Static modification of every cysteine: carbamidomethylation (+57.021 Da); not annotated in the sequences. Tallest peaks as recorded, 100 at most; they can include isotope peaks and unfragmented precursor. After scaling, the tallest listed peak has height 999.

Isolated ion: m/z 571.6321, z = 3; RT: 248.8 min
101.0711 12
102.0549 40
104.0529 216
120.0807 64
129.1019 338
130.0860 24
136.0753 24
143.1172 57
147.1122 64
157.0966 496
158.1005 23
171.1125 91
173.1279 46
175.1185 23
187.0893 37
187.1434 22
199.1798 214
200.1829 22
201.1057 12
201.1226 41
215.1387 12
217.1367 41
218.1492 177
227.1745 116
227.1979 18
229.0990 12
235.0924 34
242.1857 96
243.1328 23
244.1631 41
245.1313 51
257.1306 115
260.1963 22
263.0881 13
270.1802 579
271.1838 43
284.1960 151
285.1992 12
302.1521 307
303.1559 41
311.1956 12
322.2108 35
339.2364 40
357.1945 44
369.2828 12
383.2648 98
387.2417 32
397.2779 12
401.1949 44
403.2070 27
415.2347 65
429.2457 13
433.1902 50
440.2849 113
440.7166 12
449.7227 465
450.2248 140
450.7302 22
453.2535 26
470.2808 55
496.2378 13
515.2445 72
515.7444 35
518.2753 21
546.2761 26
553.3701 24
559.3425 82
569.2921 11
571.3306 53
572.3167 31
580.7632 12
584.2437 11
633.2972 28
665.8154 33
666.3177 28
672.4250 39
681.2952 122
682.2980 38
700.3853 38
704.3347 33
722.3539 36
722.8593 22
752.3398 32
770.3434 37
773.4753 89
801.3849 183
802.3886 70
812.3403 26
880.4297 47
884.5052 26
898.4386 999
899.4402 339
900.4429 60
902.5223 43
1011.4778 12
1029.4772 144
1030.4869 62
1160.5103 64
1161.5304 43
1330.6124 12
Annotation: 104.0529 imm. M; 129.1019 a1+; 130.0860 y1-NH3+; 136.0753 imm. Y; 143.1172 internal-LG-CO; 147.1122 y1+; 157.0966 b1+; 158.1005 b1+ 13C; 171.1125 internal-LG; 199.1798 internal-IL-CO; 200.1829 internal-IL-CO 13C; 201.1057 internal-MP-CO; 201.1226 y2-NH3+; 217.1367 internal-LM-CO; 218.1492 y2+; 227.1745 internal-IL; 229.0990 internal-MP; 235.0924 internal-MM-CO; 242.1857 a2+; 245.1313 internal-LM; 263.0881 internal-MM; 270.1802 b2+; 271.1838 b2+ 13C; 284.1960 internal-ILG; 285.1992 internal-ILG 13C; 302.1521 internal-GLM; 303.1559 internal-GLM 13C; 383.2648 b3+; 397.2779 internal-ILGL; 401.1949 y7++; 403.2070 internal-PPAH; 415.2347 internal-LGLM; 433.1902 internal-GLMM; 440.2849 b4+; 440.7166 y8-H2O++; 449.7227 y8++; 450.2248 y8++ 13C; 450.7302 y8++ 13C2; 496.2378 y4+; 515.2445 y9++; 515.7444 y9++ 13C; 553.3701 b5+; 580.7632 y10++; 584.2437 internal-PAHYD; 633.2972 y5+; 665.8154 y12++; 666.3177 y12++ 13C; 681.2952 internal-PPAHYD; 682.2980 internal-PPAHYD 13C; 704.3347 y6+; 722.3539 y13++; 722.8593 y13++ 13C; 801.3849 y7+; 802.3886 y7+ 13C; 880.4297 y8-H2O+; 898.4386 y8+; 899.4402 y8+ 13C; 900.4429 y8+ 13C2; 1029.4772 y9+; 1030.4869 y9+ 13C; 1160.5103 y10+; 1330.6124 y12+
Leading candidate: [Carbamyl]-LILGLMMPPAHYDAK (confident, 99%)
Molecular formula: C78H125N19O20S2
Theoretical neutral mass: 1711.8790 Da
Matched intensity: 83%
From protein: Annexin A6 (ANXA6, P08133)
Position in protein: 428-442
Neutral mass: 1711.874 Da
Order not fixed by the main ion series: Y12-D13

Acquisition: Source species: Homo sapiens. Recorded for this sample: material: cell line; strain: 59M. Protease used: trypsin. The fragments were produced by HCD.